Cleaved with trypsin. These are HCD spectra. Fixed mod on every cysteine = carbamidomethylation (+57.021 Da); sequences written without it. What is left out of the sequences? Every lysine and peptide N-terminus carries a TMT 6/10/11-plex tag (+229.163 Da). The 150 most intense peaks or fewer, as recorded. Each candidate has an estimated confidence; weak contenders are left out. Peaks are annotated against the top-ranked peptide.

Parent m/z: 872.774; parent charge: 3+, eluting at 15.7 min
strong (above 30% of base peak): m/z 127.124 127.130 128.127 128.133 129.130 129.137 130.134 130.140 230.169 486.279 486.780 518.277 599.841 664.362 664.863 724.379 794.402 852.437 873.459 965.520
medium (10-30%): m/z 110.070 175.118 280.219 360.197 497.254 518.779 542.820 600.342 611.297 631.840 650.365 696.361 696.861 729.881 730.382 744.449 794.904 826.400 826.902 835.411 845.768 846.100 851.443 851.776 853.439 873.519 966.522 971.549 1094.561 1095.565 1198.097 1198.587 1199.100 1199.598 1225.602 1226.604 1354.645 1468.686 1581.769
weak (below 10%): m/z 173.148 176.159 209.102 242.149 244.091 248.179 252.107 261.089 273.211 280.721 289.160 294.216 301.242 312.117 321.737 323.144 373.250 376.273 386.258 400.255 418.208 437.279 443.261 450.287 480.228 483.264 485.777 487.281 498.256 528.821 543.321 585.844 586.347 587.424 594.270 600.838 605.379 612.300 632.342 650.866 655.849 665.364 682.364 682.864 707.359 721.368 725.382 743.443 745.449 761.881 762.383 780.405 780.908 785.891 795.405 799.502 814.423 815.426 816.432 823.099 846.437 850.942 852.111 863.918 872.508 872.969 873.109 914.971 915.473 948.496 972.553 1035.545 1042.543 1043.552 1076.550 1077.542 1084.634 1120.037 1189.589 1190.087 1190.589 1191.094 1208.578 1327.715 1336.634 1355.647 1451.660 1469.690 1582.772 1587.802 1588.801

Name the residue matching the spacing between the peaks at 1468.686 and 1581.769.
Peak-to-peak difference 113.083; matches leucine or isoleucine (L/I), residue mass 113.084.

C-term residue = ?
It is arginine (R).

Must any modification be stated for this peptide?
Yes. What should be reported: oxidation on M2.

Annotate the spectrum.
175.118 (y1), 289.160 (y2), 360.197 (y3), 497.254 (y4), 611.297 (y5), 724.379 (y6), 852.437 (y7), 965.520 (y8), 483.264 (y8++), 1094.561 (y9), 1225.602 (y10), 1354.645 (y11), 1468.686 (y12), 1581.769 (y13), 587.424 (b1), 294.216 (b1++), 1035.545 (b5), 518.277 (b5++), 631.840 (b7++), 696.361 (b8++), 761.881 (b9++), 826.400 (b10++), 480.228 (y4-NH3), 594.270 (y5-NH3), 707.359 (y6-NH3), 835.411 (y7-NH3), 418.208 (y7-NH3++), 948.496 (y8-NH3), 1076.550 (y9-H2O), 1077.542 (y9-NH3), 1208.578 (y10-NH3), 1336.634 (y11-H2O), 1451.660 (y12-NH3), 799.502 (b3-CH4SO), 971.549 (b5-CH4SO), 1084.634 (b6-CH4SO), 1327.715 (b8-CH4SO), 1587.802 (b10-CH4SO), 851.443 (precursor-CH4SO+++), 209.102 (int HA), 242.149 (int IQ), 244.091 (int NE), 252.107 (int NH), 261.089 (int EM), 323.144 (int NHA), 110.070 (imm. H), 230.169 (tag ion), 127.124 (reporter ion), 127.130 (reporter ion), 128.127 (reporter ion), 128.133 (reporter ion), 129.130 (reporter ion), 129.137 (reporter ion), 130.134 (reporter ion), 130.140 (reporter ion), 498.256 (y4 isotope), 518.779 (b5++ isotope), 612.300 (y5 isotope), 632.342 (b7++ isotope), 696.861 (b8++ isotope), 725.382 (y6 isotope), 762.383 (b9++ isotope), 826.902 (b10++ isotope), 851.776 (precursor-CH4SO+++ isotope), 852.111 (precursor-CH4SO+++ 2nd isotope), 853.439 (y7 isotope), 966.522 (y8 isotope), 972.553 (b5-CH4SO isotope), 1095.565 (y9 isotope), 1226.604 (y10 isotope), 1355.647 (y11 isotope), 1469.690 (y12 isotope), 1582.772 (y13 isotope), 1588.801 (b10-CH4SO isotope)

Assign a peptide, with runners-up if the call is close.
KM(+15.99)EGDLNEMEIQLNHANR, secure